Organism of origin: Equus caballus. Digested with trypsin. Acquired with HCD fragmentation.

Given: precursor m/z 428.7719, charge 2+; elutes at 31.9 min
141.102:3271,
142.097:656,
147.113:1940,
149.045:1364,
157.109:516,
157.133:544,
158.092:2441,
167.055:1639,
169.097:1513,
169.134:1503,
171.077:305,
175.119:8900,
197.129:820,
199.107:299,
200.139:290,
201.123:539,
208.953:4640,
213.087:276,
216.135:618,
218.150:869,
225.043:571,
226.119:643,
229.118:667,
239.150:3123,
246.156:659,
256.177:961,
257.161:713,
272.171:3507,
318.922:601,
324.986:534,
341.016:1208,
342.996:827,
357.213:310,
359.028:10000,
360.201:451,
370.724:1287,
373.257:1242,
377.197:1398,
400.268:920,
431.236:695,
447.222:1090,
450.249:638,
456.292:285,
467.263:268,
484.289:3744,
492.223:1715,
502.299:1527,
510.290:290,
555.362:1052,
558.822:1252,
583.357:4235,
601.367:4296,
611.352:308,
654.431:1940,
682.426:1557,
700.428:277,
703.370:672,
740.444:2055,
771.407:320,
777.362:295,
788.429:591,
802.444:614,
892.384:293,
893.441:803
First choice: VRVEVVR
P(correct): 99%
Modified residues: none; Formula: C37H69N13O10; Calculated monoisotopic mass: 855.5290 Da; Intensity explained: 43%; Cleavages seen: 5 of 6; Protein: Peptidyl arginine deiminase 2 (PADI2, F6ZCA4); Taxon: Equus caballus; Observed mass: 855.529 Da
Peak assignments: y1 at 175.119, y5 at 601.367, b5 at 583.357, b4 at 484.289, b2-NH3 at 239.150, y1-NH3 at 158.092, y6-NH3 at 740.444, a6 at 654.431, b6 at 682.426, y4 at 502.299, y6-NH3^2+ at 370.724, y3 at 373.257, a5 at 555.362, b2 at 256.177, y2-NH3 at 257.161, y1-H2O at 157.109, a4 at 456.292, b4-NH3 at 467.263